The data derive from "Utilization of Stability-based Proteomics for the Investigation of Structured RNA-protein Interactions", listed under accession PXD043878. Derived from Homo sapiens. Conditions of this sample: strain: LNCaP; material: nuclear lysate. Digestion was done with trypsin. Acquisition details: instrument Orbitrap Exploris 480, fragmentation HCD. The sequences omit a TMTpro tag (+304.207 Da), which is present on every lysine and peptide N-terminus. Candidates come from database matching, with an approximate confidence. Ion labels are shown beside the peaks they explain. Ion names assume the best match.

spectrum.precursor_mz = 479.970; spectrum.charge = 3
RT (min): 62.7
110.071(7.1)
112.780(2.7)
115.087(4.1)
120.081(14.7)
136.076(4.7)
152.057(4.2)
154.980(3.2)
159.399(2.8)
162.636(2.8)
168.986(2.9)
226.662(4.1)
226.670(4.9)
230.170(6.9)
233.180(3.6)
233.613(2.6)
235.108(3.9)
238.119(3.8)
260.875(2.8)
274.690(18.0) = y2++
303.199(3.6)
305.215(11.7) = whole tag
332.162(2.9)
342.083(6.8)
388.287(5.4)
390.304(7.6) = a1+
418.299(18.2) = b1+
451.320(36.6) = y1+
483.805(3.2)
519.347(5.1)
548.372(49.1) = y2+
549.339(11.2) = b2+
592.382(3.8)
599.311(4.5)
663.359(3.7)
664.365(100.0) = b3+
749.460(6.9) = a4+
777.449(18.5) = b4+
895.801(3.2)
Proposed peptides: {"LMDLLPK": 0.98}
PTMs: only the fixed ones
Chemical formula: C54[13C]14H118N10[15N]4O16S
Theoretical neutral mass: 1436.8922 Da
Explained intensity: 69%
Bond coverage: 6 of 6
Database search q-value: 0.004
Observed mass: 1436.888 Da